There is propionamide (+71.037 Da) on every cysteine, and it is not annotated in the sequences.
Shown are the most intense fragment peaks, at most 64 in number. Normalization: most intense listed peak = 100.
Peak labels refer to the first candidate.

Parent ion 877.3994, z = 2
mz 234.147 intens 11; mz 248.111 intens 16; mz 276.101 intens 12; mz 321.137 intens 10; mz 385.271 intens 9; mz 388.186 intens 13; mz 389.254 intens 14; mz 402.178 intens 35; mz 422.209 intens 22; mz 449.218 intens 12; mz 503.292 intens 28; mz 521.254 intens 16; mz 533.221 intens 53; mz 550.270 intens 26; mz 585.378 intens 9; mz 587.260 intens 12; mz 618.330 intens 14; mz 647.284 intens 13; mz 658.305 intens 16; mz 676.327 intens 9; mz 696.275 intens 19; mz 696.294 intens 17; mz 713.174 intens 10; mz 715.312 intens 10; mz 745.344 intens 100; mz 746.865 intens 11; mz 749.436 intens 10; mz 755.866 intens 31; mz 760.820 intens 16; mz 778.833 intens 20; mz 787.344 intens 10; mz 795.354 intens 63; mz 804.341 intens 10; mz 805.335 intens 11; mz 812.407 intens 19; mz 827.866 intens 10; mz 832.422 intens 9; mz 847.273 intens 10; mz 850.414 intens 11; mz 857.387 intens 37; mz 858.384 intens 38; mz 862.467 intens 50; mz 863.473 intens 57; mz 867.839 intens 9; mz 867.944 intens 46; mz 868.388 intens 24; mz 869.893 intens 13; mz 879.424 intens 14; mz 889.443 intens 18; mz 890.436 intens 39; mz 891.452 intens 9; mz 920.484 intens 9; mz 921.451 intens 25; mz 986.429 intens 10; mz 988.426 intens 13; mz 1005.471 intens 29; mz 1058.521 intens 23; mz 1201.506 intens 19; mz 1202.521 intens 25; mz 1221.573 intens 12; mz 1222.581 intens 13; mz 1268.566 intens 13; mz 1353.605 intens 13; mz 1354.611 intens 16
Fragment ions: 234.147 y2+ | 402.178 b3+ | 521.254 y5+ | 533.221 b4+ | 696.275 b5+ | 696.294 b12++ | 745.344 y13++ | 760.820 b13++ | 804.341 b14++ | 850.414 y8+ | 868.388 p-H2O++ | 921.451 y9+ | 1058.521 y10+ | 1221.573 y11+ | 1222.581 y11+ 13C
Sequence: TYHMYHAESISAESK
Probability correct: 99%
Monoisotopic mass: 1752.7777 Da | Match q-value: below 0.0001

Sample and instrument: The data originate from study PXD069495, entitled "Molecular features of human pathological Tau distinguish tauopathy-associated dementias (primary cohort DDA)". The analysed material came from Homo sapiens. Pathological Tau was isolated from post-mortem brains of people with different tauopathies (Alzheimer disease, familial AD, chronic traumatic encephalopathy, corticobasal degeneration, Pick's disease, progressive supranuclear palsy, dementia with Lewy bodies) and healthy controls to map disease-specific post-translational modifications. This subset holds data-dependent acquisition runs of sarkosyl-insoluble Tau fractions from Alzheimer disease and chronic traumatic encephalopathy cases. The sample: material: cerebral cortex; clinical group: chronic traumatic encephalopathy; extract: sarkosyl-insoluble fraction. The digestion used trypsin. Measurements were performed with timsTOF Pro as the instrument.